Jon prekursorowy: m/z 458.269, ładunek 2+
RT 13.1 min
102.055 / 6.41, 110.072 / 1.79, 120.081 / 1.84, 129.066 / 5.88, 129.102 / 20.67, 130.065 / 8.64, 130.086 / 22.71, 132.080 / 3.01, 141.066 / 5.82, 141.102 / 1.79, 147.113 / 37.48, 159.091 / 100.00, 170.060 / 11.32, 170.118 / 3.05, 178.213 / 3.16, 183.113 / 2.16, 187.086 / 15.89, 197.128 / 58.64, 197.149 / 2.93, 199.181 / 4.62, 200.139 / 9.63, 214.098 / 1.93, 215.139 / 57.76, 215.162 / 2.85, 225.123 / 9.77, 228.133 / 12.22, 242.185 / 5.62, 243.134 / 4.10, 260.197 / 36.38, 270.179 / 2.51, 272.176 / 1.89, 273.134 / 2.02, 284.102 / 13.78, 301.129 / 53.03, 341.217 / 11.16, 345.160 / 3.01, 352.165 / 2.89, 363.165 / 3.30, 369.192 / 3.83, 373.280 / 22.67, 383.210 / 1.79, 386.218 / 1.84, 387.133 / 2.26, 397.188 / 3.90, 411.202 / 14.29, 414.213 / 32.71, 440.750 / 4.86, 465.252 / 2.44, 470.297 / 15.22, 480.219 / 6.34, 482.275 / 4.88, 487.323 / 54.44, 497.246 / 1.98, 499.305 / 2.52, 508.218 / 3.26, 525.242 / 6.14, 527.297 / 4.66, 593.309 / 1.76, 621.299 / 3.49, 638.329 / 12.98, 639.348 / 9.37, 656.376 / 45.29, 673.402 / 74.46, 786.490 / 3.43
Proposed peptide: ELWNLLK
Confidence in the match: secure, 99%
PTMs: none; Matched intensity: 76%; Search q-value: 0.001; Residues whose order the peaks leave open: none
Explained peaks:
y1+ +K 147.113
y2+ +L 260.197
y3+ +L 373.280
y4+ +N 487.323
y5+ +W 673.402
y6+ +L 786.490
b2+ +EL 243.134
y1-H2O+ 129.102
y1-NH3+ 130.086
y2-H2O+ 242.185
y4-NH3+ 470.297
y5-NH3+ 656.376
b2-H2O+ 225.123
b3-H2O+ 411.202
b4-H2O+ 525.242
b5-H2O+ 638.329
a1+ 102.055
a2+ 215.139
internal NL-CO 200.139
internal NL 228.133
internal WN-CO 273.134
internal WN 301.129
internal NLL 341.217
internal LWN 414.213
internal LWNL 527.297
immonium W 159.091

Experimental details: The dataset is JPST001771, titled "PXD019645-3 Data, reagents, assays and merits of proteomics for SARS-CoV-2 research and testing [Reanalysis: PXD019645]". Conditions of this sample: material: cells. Protease: trypsin. Tandem mass spectra were obtained on Orbitrap Fusion Lumos.